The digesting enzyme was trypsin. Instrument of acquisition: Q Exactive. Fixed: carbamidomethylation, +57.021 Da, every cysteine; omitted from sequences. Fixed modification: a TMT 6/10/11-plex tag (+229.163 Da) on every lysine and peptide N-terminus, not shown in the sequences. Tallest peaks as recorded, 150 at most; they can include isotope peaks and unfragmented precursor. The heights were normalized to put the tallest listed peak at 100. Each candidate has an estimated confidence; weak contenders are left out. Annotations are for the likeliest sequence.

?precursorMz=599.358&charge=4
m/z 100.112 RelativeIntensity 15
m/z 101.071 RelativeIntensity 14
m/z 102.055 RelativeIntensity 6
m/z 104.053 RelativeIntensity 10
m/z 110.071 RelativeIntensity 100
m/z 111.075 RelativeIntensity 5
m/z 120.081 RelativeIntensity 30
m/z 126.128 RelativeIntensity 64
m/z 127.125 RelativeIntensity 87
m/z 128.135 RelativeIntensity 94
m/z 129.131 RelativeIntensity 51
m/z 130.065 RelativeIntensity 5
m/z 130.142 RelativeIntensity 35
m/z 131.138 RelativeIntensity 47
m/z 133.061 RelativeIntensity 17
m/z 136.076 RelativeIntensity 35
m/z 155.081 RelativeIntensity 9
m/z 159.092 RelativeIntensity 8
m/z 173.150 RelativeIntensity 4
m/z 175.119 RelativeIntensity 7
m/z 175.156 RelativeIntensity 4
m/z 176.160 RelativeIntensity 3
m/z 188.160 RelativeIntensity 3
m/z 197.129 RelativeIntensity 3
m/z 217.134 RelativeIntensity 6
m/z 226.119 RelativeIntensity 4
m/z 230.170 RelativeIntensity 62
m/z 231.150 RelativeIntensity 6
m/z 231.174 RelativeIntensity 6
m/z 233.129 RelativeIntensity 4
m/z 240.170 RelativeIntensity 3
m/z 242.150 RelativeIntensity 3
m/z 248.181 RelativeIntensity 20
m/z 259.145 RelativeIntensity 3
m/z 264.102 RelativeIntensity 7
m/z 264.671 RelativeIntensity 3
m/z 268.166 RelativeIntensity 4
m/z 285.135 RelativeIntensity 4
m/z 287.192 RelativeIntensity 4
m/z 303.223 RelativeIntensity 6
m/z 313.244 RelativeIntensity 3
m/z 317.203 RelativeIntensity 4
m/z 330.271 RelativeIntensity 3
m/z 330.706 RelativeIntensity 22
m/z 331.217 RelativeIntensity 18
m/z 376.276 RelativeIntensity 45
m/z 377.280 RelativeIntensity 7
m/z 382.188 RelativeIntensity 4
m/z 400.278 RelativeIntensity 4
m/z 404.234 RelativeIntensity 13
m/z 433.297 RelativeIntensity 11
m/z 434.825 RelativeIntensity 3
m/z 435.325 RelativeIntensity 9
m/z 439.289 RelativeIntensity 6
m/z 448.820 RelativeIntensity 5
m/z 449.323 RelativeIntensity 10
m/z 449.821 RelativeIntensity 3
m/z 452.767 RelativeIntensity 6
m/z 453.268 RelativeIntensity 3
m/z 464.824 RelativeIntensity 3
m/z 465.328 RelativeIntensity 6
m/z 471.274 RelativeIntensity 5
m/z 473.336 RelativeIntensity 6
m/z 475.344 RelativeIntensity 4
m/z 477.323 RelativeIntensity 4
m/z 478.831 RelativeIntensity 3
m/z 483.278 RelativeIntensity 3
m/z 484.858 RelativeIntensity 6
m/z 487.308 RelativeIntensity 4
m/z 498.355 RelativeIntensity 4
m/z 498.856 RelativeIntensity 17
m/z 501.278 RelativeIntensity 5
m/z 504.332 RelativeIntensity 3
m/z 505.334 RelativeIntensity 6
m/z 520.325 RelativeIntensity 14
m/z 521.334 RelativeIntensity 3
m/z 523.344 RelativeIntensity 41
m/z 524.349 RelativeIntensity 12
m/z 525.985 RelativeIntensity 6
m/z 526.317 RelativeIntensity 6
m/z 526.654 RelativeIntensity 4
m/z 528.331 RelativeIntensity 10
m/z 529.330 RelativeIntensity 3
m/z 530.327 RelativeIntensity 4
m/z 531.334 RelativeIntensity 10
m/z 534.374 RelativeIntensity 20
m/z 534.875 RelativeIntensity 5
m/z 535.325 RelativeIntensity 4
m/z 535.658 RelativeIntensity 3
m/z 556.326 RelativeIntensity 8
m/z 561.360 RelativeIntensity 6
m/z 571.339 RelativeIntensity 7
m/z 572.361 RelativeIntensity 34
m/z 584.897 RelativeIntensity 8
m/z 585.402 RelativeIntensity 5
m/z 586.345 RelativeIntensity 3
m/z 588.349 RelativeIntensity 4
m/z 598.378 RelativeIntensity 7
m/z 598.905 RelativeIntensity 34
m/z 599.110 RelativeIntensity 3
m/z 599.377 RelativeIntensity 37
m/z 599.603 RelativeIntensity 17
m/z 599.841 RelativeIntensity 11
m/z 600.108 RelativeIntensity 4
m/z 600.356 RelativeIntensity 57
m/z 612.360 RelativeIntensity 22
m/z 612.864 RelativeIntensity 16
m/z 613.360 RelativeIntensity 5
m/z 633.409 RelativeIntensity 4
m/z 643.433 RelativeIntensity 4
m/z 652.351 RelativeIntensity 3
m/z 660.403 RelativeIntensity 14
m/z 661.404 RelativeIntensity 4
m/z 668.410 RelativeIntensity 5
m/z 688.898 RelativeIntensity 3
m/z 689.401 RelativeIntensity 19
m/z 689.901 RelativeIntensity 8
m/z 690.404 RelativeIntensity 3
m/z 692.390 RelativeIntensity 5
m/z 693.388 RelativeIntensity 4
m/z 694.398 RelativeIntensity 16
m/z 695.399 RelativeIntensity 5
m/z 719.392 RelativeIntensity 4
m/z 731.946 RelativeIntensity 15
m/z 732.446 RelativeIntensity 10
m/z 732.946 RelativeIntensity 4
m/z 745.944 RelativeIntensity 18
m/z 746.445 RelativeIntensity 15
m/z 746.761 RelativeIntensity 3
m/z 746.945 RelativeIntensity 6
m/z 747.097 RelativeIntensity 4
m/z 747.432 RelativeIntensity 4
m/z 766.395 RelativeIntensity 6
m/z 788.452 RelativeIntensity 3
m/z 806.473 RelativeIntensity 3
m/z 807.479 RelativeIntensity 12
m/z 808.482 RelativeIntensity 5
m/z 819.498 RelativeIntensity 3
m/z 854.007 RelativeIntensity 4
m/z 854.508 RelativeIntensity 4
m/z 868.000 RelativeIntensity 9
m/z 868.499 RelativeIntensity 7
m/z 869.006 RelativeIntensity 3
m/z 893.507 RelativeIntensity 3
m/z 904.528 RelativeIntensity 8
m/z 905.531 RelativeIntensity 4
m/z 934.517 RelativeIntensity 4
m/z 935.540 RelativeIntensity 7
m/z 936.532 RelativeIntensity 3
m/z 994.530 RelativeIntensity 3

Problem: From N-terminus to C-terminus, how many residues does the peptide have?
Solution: 14 amino acid residues.

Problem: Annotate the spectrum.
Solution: 376.276: y1 +K, 523.344: y2 +F, 660.403: y3 +H, 330.706: y3 2+, 807.479: y4 +F, 404.234: y4 2+, 904.528: y5 +P, 452.767: y5 2+, 586.345: y8 2+ +PGI, 331.217: b1 +T, 556.326: b3 +PQ, 719.392: b4 +Y, 612.360: b6 2+ +FK, 689.401: b8 2+ +PG, 745.944: b9 2+ +I, 868.000: b11 2+ +PF, 936.532: b12 2+ +H, 505.334: y2-H2O, 303.223: a1, 400.278: a2, 528.331: a3, 155.081: int(PG), 226.119: int(PQ), 268.166: int(PGI), 285.135: int(FH), 382.188: int(PFH), 893.507: int(PQYFK), 101.071: imm(Q), 110.071: imm(H), 120.081: imm(F), 136.076: imm(Y), 230.170: intact tag, 126.128: reporter ion, 127.125: reporter ion, 128.135: reporter ion, 129.131: reporter ion, 130.142: reporter ion, 131.138: reporter ion, 111.075: imm(H) isotope, 231.174: intact tag isotope, 377.280: y1 isotope, 453.268: y5 2+ isotope, 524.349: y2 isotope, 529.330: a3 isotope, 612.864: b6 2+ isotope, 613.360: b6 2+ 2nd isotope, 661.404: y3 isotope, 689.901: b8 2+ isotope, 690.404: b8 2+ 2nd isotope, 746.445: b9 2+ isotope, 746.945: b9 2+ 2nd isotope, 808.482: y4 isotope, 868.499: b11 2+ isotope, 869.006: b11 2+ 2nd isotope, 905.531: y5 isotope

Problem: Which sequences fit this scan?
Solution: TPQYFKPGIPFHFK - 90%

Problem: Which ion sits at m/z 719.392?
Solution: The ion at m/z 719.392 is b4, corresponding to the first 4 residues (TPQY), charge 1+.